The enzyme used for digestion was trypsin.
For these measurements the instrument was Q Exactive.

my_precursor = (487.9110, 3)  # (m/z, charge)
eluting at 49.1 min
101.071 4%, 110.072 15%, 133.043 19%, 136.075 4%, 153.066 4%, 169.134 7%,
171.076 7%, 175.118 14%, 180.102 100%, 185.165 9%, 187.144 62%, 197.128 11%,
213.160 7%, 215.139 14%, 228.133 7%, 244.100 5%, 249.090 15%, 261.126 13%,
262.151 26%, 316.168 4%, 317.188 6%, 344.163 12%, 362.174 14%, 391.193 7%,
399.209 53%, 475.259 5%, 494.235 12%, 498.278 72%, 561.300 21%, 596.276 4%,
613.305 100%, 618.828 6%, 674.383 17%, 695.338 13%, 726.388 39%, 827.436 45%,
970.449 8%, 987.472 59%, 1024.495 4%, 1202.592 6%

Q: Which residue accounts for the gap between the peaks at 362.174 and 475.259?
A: Spacing 113.085 -> leucine or isoleucine (L/I), residue mass 113.084.

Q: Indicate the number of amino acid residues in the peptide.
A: Residue count: 12.

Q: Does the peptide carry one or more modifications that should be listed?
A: Yes. To be listed: oxidation on M2 and carbamidomethylation on C5.

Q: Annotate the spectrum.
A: y1 = 175.118, y2 = 262.151, y3 = 399.209, y4 = 498.278, y5 = 613.305, y6 = 726.388, y7 = 827.436, y8 = 987.472, y8^2+ = 494.235, b2 = 261.126, b3 = 362.174, b4 = 475.259, y5-NH3 = 596.276, y8-NH3 = 970.449, b2-CH4SO = 197.128, b3-H2O = 344.163, internal TI-CO = 187.144, internal TI = 215.139, internal M[Oxidation]T = 249.090, immonium H = 110.072, immonium C(cam) = 133.043

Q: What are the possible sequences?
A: IM[Oxidation]TIC[Carbamidomethyl]TIDVHSR
P(correct): 0.99

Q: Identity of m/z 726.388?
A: Ion y6 is the peak at m/z 726.388: the last 6 residues (IDVHSR), charge 1+.